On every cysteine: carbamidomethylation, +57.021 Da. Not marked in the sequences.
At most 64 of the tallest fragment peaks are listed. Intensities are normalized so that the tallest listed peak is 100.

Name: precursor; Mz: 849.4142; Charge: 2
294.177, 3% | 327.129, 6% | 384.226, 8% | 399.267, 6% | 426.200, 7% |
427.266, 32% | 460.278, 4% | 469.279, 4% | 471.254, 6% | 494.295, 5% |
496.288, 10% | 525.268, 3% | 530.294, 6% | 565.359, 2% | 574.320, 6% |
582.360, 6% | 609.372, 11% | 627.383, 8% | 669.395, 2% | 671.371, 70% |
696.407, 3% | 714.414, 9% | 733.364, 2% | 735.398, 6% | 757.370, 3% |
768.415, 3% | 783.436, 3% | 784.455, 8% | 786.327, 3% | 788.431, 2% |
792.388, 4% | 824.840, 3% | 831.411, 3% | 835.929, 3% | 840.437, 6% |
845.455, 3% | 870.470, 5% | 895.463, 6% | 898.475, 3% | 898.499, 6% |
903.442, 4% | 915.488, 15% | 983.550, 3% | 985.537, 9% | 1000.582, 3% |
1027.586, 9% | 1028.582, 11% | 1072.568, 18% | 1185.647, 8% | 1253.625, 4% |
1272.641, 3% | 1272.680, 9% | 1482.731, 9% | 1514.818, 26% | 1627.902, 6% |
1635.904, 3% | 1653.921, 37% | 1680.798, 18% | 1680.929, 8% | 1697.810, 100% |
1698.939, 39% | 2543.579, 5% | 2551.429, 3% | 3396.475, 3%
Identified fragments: y2 at 294.177; y4 at 494.295; y12-NH3++ at 733.364; b7-NH3 at 786.327; y13++ at 792.388; y7 at 895.463; y10 at 1253.625; y12 at 1482.731; parent at 1697.810
Best candidate: NTTQDDKQSWSLFK
ID confidence: 90%
Calculated monoisotopic mass: 1696.8057 Da
Bonds covered: 6 of 13
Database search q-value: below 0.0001
Source protein: Protein phosphatase 2C homolog C10F6.17c (SPAC10F6.17c, O14189)
Protein positions: 375-388
Organism: Schizosaccharomyces pombe
Measured neutral mass: 1696.814 Da
Residues whose order the peaks leave open: T3-Q4, D5-K7, Q8-W10, S11-L12, F13-K14

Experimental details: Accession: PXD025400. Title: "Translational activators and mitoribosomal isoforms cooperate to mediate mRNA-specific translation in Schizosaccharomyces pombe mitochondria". Derived from Schizosaccharomyces pombe 927. Anti-cMyc immunoprecipitation from mitochondria (Mg2+), short SDS-PAGE migration, Coomassie staining, in-gel trypsin digestion; nanoElute C18 Aurora column 100 min gradient, timsTOF Pro PASEF DDA, m/z 100-1700. Sample conditions: material: mitochondria; extract: anti-cMyc immunoprecipitate. The proteins had been digested by trypsin. The instrument was timsTOF Pro.